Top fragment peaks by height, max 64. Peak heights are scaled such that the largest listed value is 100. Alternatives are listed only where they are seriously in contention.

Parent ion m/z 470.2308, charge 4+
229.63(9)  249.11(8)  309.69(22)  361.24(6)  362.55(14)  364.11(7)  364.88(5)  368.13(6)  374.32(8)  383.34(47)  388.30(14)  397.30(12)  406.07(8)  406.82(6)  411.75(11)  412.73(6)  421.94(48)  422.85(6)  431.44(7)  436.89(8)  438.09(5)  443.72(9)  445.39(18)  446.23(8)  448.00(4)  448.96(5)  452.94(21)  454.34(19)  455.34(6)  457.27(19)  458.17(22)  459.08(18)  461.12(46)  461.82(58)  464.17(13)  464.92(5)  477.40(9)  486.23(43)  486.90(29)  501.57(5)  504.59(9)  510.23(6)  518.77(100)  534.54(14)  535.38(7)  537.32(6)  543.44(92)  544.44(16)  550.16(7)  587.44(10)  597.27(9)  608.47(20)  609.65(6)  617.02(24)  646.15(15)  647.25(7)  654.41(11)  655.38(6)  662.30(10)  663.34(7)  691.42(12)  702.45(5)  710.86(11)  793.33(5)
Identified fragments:
  229.63 y4 2+
  361.24 y3
  368.13 b3
  397.30 b6 2+
  411.75 y10 3+
  421.94 y7 2+
  445.39 b7-H2O 2+
  454.34 b7 2+
  458.17 y4
  486.23 y8 2+
  504.59 y12 3+
  518.77 b8 2+
  543.44 y9 2+
  617.02 y10 2+
  646.15 b5
  647.25 b5 isotope
  654.41 b10 2+
  710.86 b11 2+
  793.33 b6
Leading candidate: TEHMFFNEDRIPSVR [high, 99%]
PTMs: none
Chemical formula: C82H124N24O25S
Share of listed intensity explained: 45%
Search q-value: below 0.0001
Order not fixed by the main ion series: T1-H3, M4-F5, D9-R10, S13-R15

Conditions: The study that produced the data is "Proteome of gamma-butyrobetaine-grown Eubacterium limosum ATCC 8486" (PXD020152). Taxon: Eubacterium limosum. Sample details: strain: ATCC 8486; genome: CP019962.1; material: cells; treatment: gamma-butyrobetaine as growth substrate; dose: 50 mM; medium: defined anaerobic low salt medium. Peptides were generated by digestion with trypsin. The instrument used was Orbitrap Fusion. The fragment scans are low resolution (about ±0.5 m/z).